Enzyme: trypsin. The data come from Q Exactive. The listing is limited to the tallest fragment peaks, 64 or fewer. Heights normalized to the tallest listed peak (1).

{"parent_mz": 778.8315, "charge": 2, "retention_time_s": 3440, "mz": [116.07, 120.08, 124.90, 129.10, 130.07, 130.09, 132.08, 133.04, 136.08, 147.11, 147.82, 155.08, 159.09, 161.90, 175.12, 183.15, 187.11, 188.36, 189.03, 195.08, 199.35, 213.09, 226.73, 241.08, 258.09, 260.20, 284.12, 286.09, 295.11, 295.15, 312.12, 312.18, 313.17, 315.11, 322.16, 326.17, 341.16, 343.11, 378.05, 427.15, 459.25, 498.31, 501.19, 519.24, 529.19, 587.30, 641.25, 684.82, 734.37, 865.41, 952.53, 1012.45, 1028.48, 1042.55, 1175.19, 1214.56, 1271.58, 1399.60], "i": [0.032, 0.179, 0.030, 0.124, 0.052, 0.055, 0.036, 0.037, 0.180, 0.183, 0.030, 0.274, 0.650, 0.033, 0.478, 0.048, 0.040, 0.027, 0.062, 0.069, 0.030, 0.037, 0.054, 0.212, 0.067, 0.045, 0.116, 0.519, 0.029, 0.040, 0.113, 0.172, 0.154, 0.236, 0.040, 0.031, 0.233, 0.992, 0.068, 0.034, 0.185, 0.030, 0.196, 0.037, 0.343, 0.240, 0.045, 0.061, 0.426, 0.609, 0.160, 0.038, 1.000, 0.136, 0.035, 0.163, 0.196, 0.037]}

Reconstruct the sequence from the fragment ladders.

With a charge of 2+, the precursor at m/z 778.8315 amounts to 1555.648 Da as a neutral molecule.

y series, C-terminal residue first, counted from water plus a proton (19.018):
y1 175.12: +156.10 = R
y2 312.18: +137.06 = H
y3 459.25: +147.07 = F
y4 587.30: +128.05 = Q
y5 734.37: +147.07 = F
y6 865.41: +131.04 = M
y7 1028.48: +163.07 = Y
y8 1214.56: +186.08 = W
y9 1271.58: +57.02 = G
The last y ion falls 285.08 short of MH+, which corresponds to a stretch that the mass alone does not identify

b fragments, read from the N-terminus, starting with one proton (1.007):
b1 189.03: +188.02 = C(+57.02) with the terminal +27.99
b2 286.09: +97.06 = P
b3 343.11: +57.02 = G
b4 529.19: +186.08 = W

Spectrum assigned to [+27.9949]-C[+57.0215]PGWYMFQFHR (calc. 1555.649 Da).

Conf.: 90%
Peak labels: imm(F) = 120.08, imm(C(cam)) = 133.04, imm(Y) = 136.08, internal PG = 155.08, imm(W) = 159.09, y1 = 175.12, b1 = 189.03, a2 = 258.09, b2 = 286.09, y2-NH3 = 295.15, y2 = 312.18, a3 = 315.11, internal PGW = 341.16, b3 = 343.11, y3 = 459.25, a4 = 501.19, b4 = 529.19, y4 = 587.30, y10(2+) = 684.82, y5 = 734.37, y6 = 865.41, y7 = 1028.48, y8 = 1214.56, y9 = 1271.58